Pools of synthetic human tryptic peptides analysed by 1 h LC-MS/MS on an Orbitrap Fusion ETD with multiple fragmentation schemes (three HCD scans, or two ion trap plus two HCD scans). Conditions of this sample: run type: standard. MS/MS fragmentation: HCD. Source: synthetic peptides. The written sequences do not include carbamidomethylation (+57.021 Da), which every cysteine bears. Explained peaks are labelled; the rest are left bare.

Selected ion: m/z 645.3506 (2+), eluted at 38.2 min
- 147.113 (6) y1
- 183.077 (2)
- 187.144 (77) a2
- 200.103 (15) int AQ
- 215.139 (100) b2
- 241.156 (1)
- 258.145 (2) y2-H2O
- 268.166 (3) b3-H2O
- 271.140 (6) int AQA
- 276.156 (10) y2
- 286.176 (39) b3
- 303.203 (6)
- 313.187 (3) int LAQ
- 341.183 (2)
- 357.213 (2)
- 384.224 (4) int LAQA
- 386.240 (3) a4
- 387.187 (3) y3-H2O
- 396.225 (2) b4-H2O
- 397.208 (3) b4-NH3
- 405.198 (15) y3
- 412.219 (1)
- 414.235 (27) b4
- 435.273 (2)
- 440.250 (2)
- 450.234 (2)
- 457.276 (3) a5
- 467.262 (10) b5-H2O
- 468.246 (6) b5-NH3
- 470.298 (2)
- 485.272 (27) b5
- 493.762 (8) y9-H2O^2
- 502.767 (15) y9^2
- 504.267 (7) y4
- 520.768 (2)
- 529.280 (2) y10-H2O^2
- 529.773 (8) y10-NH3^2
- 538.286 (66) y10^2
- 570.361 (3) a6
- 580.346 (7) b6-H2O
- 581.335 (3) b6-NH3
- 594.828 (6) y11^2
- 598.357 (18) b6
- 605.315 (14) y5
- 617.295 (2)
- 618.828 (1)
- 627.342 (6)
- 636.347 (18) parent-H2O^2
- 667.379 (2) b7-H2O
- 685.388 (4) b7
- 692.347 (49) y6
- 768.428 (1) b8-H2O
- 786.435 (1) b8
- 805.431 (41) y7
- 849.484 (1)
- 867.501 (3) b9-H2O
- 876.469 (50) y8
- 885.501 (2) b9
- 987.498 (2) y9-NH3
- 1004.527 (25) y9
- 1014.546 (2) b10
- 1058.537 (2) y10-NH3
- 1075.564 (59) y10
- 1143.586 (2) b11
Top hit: TLAQALSTVEEK
How sure: 99%
Modifications: none | Monoisotopic mass: 1288.6874 Da | Precursor mass error: -0.6 ppm | Order not shown by the fragments: none